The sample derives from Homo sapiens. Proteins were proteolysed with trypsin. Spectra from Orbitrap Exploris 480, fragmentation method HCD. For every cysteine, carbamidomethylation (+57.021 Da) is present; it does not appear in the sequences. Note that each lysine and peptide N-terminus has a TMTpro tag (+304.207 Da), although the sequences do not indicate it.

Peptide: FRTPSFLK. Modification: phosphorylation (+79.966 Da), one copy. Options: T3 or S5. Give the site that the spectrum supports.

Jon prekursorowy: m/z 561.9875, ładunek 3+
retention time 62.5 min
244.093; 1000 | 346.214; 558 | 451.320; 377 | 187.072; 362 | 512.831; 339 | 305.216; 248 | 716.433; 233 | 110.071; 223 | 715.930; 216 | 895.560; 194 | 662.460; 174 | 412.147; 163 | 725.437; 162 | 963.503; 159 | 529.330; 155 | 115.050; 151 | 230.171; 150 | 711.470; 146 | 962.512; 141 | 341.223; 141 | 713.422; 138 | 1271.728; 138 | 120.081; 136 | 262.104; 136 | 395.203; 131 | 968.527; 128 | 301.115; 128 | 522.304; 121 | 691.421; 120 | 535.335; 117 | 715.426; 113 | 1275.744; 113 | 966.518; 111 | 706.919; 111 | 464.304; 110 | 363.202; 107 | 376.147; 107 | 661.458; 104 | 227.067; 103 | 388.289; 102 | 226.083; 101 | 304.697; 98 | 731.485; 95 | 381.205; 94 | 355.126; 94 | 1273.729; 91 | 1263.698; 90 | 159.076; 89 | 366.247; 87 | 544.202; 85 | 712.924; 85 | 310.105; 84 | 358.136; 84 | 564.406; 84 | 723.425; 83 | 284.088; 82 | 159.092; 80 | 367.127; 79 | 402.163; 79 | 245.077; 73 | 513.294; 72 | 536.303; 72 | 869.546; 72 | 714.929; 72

Checked against b3^2 at 395.203 and y5 at 895.560: T3 fits, no fit for S5. With the modification at T3, the peptide reads FRT[Phospho]PSFLK.

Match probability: 0.98
Ions assigned:
120.081: imm(F)
304.697: b2^2
305.216: cleaved tag
346.214: b3-H3PO4^2
395.203: b3^2
451.320: y1
529.330: precursor-H3PO4^3
564.406: y2
691.421: b3-H3PO4
711.470: y3
895.560: y5